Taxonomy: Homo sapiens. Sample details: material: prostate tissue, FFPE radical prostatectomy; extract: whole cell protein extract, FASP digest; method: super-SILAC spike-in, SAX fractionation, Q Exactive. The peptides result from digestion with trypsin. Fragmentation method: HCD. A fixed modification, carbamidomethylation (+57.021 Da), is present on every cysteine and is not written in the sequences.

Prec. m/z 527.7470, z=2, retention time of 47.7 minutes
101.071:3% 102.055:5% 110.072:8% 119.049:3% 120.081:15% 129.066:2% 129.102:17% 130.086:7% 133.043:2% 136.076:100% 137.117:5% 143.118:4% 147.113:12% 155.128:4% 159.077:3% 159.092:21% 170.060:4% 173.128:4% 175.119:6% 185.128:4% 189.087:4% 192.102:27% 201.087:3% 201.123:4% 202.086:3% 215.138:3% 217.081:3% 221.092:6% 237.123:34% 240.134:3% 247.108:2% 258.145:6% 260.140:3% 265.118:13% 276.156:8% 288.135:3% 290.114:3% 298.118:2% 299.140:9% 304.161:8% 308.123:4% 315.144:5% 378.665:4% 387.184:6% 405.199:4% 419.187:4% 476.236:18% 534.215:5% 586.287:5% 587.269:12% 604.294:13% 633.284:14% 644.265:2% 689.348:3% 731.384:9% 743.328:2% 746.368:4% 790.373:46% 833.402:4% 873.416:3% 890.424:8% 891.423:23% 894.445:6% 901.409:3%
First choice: YTWQAEEK (0.99)
Modified residues: none; Intensity explained: 64%; Bond coverage: 7 of 7; Species: Homo sapiens; Precursor neutral mass: 1053.479 Da; Order not shown by the fragments: none
Peak labels: imm(Q) 101.071; imm(E) 102.055; y1-H2O+ 129.102; y1-NH3+ 130.086; imm(Y) 136.076; y1+ 147.113; imm(W) 159.092; int. AE 201.087; a2+ 237.123; b2-H2O+ 247.108; y2-H2O+ 258.145; int. TW-CO 260.140; b2+ 265.118; y2+ 276.156; int. TW 288.135; int. WQ 315.144; y3-H2O+ 387.184; y3+ 405.199; y4+ 476.236; y5-H2O+ 586.287; y5-NH3+ 587.269; y5+ 604.294; y6+ 790.373; y7-H2O+ 873.416; y7+ 891.423